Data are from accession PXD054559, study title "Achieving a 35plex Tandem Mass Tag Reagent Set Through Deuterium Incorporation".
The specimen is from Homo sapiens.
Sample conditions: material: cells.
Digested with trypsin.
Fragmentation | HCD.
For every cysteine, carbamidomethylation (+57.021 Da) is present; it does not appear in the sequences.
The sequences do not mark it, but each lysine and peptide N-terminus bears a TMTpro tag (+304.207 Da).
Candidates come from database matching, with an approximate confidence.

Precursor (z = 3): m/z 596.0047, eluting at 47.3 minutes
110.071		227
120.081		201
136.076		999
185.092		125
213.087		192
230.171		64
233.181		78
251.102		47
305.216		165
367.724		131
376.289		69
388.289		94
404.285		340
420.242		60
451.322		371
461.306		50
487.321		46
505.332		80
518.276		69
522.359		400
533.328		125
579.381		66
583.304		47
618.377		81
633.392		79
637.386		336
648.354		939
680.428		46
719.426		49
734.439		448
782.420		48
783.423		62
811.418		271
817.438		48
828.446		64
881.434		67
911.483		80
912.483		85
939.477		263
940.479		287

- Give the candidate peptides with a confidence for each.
  VEDYQLPDAK (secure)

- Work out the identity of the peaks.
  immonium Y = 136.08 | b3 = 648.35 | y4 = 734.44 | y2 = 522.36 | y1 = 451.32 | b1 = 404.29 | y3 = 637.39 | b5 isotope = 940.48 | b4 = 811.42 | b5 = 939.48 | internal PD = 213.09 | intact tag = 305.22 | y4^2+ = 367.72 | b2 = 533.33 | internal PD-28 = 185.09 | a5 isotope = 912.48 | a2 = 505.33 | a5 = 911.48 | a1 = 376.29 | a4 = 783.42

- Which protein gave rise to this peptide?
  Protein mono-ADP-ribosyltransferase PARP4 (PARP4, Q9UKK3), residues 595 to 604.

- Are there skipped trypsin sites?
  None.

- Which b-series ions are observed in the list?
  b1, b2, b3, b4 and b5.